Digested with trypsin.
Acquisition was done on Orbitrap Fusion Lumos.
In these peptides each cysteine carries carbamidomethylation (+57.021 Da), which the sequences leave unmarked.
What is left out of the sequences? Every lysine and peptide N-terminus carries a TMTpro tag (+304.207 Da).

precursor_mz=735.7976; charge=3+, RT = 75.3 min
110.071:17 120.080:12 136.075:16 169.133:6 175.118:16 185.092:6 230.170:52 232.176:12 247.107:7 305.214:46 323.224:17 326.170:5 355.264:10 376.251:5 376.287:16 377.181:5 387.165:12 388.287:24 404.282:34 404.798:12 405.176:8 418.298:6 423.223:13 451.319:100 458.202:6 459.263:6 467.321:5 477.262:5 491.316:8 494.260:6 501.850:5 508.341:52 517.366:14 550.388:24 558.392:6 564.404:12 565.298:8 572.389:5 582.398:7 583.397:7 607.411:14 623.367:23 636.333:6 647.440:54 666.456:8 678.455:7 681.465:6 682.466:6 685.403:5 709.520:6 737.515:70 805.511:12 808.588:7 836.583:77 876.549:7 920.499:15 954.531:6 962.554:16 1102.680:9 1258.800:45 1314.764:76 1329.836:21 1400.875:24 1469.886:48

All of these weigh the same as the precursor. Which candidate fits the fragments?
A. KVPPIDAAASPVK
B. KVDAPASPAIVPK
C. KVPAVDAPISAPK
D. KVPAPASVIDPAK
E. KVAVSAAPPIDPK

KVPPIDAAASPVK, listed as A. Matched fragment ions of the b and y series: 13 for A, 5 for B, 5 for C, 5 for D and 4 for E.

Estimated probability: 0.99
Fragment assignments:
451.319: y1
550.388: y2
647.440: y3
805.511: y5
876.549: y6
685.403: y11 2+
737.515: b1
836.583: b2
467.321: b3 2+
572.389: b5 2+
1258.800: b6
1329.836: b7
1400.875: b8
709.520: a1
808.588: a2
326.170: int(PID)
423.223: int(PPID)
494.260: int(PPIDA)
565.298: int(PPIDAA)
305.214: whole tag